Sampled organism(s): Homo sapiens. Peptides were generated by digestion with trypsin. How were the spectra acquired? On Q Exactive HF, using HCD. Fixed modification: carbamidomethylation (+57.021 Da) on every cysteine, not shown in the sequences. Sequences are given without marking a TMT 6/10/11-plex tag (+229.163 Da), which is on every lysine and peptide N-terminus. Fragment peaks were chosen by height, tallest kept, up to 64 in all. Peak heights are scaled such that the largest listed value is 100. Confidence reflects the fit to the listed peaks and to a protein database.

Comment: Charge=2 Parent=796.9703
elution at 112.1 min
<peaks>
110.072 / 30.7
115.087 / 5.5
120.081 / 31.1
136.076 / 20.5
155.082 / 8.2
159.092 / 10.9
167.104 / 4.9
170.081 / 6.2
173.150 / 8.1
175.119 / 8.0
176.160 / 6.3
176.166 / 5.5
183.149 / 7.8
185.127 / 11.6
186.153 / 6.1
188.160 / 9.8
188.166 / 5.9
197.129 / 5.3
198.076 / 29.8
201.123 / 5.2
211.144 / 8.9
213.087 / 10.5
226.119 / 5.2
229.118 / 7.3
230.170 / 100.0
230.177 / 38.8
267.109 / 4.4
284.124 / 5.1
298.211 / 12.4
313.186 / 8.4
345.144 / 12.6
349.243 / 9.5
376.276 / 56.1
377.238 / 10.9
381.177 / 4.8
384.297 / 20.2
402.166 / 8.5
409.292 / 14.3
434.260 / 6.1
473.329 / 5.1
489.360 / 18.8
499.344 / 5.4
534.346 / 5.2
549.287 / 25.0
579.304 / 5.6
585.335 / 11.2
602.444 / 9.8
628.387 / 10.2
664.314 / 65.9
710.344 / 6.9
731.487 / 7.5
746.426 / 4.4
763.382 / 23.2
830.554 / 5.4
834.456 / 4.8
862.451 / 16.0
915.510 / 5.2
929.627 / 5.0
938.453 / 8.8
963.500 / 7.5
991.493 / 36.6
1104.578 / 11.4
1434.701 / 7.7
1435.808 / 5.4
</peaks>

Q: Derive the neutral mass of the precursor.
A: It is 1591.926 Da, since (m/z − 1.00728) × 2 gives that value.

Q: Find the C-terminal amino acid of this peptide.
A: Lysine [K].

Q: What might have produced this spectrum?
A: FGDDVVEIIK (0.99)

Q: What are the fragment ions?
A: {"imm(F)": 120.081, "intact tag": 230.170, "a1": 349.243, "y1": 376.276, "b1": 377.238, "b2": 434.260, "y2": 489.360, "b3": 549.287, "y3": 602.444, "b4": 664.314, "y4": 731.487, "b5": 763.382, "y5": 830.554, "a6": 834.456, "b6": 862.451, "y6": 929.627, "a7": 963.500, "b7": 991.493, "b8": 1104.578}

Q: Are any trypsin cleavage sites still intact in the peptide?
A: No.

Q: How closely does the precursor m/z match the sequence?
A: The mass error is +2.1 ppm, as the calculated m/z is 796.9686.